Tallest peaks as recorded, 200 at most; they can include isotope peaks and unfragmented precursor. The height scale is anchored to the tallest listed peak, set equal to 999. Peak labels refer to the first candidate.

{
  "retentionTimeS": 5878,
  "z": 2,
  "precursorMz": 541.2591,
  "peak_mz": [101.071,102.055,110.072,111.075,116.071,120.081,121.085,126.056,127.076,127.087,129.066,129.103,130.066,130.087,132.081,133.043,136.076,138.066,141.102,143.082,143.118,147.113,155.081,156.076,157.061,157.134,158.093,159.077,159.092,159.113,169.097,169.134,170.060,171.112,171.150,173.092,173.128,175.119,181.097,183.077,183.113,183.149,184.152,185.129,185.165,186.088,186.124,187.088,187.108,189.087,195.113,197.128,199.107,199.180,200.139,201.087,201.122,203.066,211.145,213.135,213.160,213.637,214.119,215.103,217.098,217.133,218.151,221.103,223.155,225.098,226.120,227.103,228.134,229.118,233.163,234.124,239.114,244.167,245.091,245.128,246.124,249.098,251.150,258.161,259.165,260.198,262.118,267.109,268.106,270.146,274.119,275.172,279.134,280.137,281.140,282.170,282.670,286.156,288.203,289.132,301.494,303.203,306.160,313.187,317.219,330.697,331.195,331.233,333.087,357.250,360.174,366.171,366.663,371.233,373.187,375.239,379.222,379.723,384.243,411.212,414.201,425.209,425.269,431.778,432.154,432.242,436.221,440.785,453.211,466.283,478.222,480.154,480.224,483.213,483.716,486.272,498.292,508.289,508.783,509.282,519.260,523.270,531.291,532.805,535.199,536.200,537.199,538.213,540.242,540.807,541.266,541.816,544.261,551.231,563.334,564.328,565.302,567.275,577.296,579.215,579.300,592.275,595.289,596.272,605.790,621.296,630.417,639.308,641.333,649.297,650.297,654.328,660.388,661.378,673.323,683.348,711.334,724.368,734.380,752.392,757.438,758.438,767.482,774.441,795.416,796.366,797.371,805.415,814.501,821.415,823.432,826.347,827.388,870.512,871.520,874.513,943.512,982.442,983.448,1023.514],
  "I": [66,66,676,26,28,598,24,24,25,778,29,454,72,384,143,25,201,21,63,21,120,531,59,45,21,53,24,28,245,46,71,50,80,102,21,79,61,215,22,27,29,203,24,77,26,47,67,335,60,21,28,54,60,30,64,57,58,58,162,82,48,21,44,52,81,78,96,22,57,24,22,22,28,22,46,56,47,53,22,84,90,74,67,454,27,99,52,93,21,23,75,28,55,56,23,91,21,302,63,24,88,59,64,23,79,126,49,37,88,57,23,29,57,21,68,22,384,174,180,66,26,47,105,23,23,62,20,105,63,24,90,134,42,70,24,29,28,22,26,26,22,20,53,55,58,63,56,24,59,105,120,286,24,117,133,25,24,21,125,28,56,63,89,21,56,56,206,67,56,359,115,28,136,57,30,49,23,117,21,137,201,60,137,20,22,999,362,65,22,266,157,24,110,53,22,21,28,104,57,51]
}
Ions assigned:
y7 796.37
imm F 120.08
y1 147.11
y1-H2O 129.10
a2 258.16
y1-NH3 130.09
y7 13C 797.37
y6 649.30
b2 286.16
imm W 159.09
int FGC(cam)D 480.15
y6 13C 650.30
y8 982.44
y2 218.15
int GC(cam)D 333.09
y3 317.22
y8-NH3^2 483.21
y2-H2O 200.14
y5 592.28
y4 432.24
y2-NH3 201.12
y8 13C 983.45
a2 13C 259.17
imm C(cam) 133.04
y8-NH3^2 13C 483.72
imm F 13C 121.09
int GC(cam)DV 432.15
First choice: VWFGC(cam)DVAK - 99%
Theoretical neutral mass: 1080.5063 Da
Mass error: -2.4 ppm
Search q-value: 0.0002
Protein match: Bleomycin hydrolase (BLMH, P87362)
Residues: 322-330
Organism: Gallus gallus
Precursor neutral mass: 1080.504 Da
Termini: one end was not made by the enzyme
Order taken from the database: none

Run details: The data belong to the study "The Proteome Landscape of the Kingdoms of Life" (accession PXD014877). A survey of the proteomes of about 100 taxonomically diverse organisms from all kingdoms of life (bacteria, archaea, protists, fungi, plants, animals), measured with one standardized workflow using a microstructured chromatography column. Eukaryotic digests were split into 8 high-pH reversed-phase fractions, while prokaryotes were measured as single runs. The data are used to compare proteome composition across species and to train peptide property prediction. Conditions of this sample: organism: Gallus gallus; fraction: high-pH fraction 7. The enzyme used for digestion was trypsin. The mass spectrometer used was Q Exactive, with HCD as the fragmentation method.